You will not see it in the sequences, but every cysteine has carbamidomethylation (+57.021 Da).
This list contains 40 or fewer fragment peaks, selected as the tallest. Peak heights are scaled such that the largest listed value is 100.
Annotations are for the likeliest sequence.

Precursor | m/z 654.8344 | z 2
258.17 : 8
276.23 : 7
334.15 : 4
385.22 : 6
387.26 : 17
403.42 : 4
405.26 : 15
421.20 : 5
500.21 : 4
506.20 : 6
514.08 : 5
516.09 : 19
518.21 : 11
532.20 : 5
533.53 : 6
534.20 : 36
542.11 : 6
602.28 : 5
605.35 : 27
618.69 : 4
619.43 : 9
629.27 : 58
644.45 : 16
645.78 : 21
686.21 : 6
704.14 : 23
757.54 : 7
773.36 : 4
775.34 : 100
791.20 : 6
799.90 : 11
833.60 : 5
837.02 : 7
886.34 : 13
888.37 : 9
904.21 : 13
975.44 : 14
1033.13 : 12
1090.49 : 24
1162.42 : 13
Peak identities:
mz,ion
276.23,y2 +EK
405.26,y3 +E
518.21,y4 +L
605.35,y5 +S
775.34,y7 +LG
888.37,y8 +L
975.44,y9 +S
1090.49,y10 +D
619.43,y11++ +F
334.15,b3 +AFD
421.20,b4 +S
534.20,b5 +L
704.14,b7 +LG
791.20,b8 +S
904.21,b9 +L
1162.42,b11 +EE
258.17,y2-H2O
500.21,y4-H2O
516.09,b5-H2O
629.27,b6-H2O
686.21,b7-H2O
773.36,b8-H2O
886.34,b9-H2O
506.20,a5
645.78,p-H2O++
Putative peptide: AFDSLLGSLEEK
How sure: 99%
Chemical formula: C58H93N13O21; Theoretical neutral mass: 1307.6609 Da; Intensity explained: 80%; Cleavages seen: 10 of 11; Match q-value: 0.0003

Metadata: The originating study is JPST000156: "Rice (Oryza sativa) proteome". Species: Oryza sativa. Conditions of this sample: material: undifferentiated cultured cells; extract: tryptic digest; fraction: IEF fraction 1. Digest: trypsin. The mass spectrometer was LTQ Orbitrap. Expect fragment mass errors of up to 0.5 m/z.